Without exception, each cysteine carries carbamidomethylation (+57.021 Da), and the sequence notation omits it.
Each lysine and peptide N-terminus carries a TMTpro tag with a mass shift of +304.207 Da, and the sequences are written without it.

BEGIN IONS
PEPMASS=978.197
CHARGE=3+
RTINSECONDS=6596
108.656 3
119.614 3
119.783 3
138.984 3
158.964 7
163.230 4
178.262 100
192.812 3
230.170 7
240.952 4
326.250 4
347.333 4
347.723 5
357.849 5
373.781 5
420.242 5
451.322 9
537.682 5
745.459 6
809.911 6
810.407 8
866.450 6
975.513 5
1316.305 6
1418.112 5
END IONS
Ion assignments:
451.322 → y1
745.459 → y3
975.513 → y5
420.242 → b1
809.911 → b11^2
866.450 → b12^2
810.407 → b11^2 13C
Possible identities:
* DAFERNPELQNLLLDDFFK: highly likely
Chemical formula: C122[13C]14H208N28[15N]4O39; Cleavages seen: 6 of 18; Neutral mass: 2931.569 Da; Order taken from the database: A2-N11

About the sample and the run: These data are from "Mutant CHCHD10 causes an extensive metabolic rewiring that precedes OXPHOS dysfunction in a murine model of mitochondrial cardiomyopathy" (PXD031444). Taxonomy: Mus musculus. Recorded for this sample: material: heart. Digestion protease: trypsin. Setup: Orbitrap Fusion Lumos, HCD.